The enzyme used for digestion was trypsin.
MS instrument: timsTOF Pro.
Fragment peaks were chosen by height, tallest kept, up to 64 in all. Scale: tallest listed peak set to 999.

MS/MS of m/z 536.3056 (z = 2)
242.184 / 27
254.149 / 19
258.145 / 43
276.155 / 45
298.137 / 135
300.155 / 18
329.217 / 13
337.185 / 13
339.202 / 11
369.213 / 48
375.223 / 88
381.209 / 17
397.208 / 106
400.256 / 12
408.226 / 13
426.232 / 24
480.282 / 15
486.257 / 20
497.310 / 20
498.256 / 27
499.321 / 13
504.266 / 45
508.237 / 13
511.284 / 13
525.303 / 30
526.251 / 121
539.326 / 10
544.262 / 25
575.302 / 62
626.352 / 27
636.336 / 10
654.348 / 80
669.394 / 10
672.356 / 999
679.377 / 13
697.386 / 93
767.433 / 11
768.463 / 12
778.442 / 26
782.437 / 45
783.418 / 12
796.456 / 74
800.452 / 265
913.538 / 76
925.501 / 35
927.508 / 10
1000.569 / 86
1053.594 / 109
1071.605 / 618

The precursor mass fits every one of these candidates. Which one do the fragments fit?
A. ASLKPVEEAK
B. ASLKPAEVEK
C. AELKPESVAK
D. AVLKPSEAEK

Candidate B.

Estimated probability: 99%
Matched peaks:
276.155	y2
375.223	y3
504.266	y4
575.302	y5
672.356	y6
800.452	y7
913.538	y8
1000.569	y9
400.256	b4
497.310	b5
697.386	b7
796.456	b8
925.501	b9
258.145	y2-H2O
486.257	y4-H2O
654.348	y6-H2O
782.437	y7-H2O
783.418	y7-NH3
254.149	b3-H2O
480.282	b5-NH3
679.377	b7-H2O
778.442	b8-H2O
669.394	a7
768.463	a8
1071.605	precursor
242.184	LK internal
298.137	PAE internal
300.155	AEV internal
329.217	SLK internal
397.208	PAEV internal
426.232	KPAE internal
526.251	PAEVE internal